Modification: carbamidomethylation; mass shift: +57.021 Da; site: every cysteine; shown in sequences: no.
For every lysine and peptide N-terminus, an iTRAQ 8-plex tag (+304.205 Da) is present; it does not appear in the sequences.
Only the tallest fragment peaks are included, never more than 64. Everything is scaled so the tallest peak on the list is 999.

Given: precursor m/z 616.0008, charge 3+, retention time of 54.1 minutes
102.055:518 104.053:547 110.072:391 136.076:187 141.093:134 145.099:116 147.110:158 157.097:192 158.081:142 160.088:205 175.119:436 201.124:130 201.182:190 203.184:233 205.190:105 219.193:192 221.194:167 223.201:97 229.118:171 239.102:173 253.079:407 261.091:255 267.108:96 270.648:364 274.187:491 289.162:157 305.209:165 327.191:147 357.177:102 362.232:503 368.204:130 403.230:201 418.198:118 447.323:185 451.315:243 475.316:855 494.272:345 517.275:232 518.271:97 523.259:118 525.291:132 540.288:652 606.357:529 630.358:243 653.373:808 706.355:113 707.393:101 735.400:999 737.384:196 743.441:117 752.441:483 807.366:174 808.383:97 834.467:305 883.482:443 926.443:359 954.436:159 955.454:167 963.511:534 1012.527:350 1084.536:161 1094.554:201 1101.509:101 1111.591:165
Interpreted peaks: 175.12 is y1, 274.19 is y2, 403.23 is y3, 540.29 is y4, 270.65 is y4²⁺, 653.37 is y5, 327.19 is y5²⁺, 752.44 is y6, 883.48 is y7, 1012.53 is y8, 1111.59 is y9, 362.23 is b1, 475.32 is b2, 606.36 is b3, 735.40 is b4, 834.47 is b5, 963.51 is b6, 1094.55 is b7, 523.26 is y4-NH3, 447.32 is a2, 201.12 is internal-EV-CO, 229.12 is internal-EV, 261.09 is internal-ME, 267.11 is internal-HE, 102.06 is immonium E, 104.05 is immonium M, 110.07 is immonium H
Peptide: GIMEVEMVIHEVR
Match confidence: 0.99
Modified residues: only the fixed ones | Elemental formula: C73[13C]7H136N21[15N]O23S2 | Precursor mass error: +0.6 ppm | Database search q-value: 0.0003 | Observed mass: 1844.981 Da

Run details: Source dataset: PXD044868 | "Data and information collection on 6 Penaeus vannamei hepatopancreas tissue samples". Sample source (organism): Penaeus vannamei. Sample conditions: material: hepatopancreas; treatment: white spot syndrome virus infection; time: 12 h post infection. Proteolysis: trypsin. Data acquired on Q Exactive HF.